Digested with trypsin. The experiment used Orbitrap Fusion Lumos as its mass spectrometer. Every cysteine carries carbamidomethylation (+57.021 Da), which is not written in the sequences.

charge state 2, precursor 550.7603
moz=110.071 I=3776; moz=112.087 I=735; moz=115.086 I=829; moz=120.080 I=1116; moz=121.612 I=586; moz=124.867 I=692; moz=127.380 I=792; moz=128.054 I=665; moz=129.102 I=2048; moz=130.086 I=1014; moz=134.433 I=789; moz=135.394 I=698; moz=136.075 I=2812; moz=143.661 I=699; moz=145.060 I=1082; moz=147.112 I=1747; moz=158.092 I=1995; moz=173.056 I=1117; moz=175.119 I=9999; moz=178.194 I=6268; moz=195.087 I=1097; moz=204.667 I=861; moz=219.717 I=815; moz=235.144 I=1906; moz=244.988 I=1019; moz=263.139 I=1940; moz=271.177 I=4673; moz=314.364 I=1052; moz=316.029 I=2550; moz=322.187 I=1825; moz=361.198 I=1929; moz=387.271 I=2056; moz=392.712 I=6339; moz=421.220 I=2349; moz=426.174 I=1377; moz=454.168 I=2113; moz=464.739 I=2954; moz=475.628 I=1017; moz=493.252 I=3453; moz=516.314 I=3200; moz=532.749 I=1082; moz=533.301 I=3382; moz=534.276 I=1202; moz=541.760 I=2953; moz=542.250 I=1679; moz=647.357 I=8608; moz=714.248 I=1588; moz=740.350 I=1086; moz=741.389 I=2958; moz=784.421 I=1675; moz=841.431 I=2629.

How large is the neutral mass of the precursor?
Applying (m/z − 1.00728) × 2 yields 1099.506 Da.

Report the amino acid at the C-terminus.
That is arginine (R).

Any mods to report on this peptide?
The answer is no.

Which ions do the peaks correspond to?
y1 175.12 | y3 387.27 | y4 516.31 | y5 647.36 | y6 784.42 | y6++ 392.71 | y7 841.43 | y7++ 421.22 | y8++ 464.74 | y9++ 493.25 | b2 173.06 | b5 454.17 | b7 714.25 | y1-NH3 158.09 | y2-NH3 271.18 | a2 145.06 | a5 426.17 | precursor-H2O++ 541.76 | precursor-NH3++ 542.25 | GH internal 195.09 | imm H 110.07 | imm R-NH3 112.09

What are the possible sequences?
DGSGHMEVLR, 0.99

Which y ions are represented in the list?
y1, y3, y4, y5, y6, y7, y8 and y9.

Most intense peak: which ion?
You are looking at y1 at m/z 175.119, which corresponds to the last residue (R), charge 1+.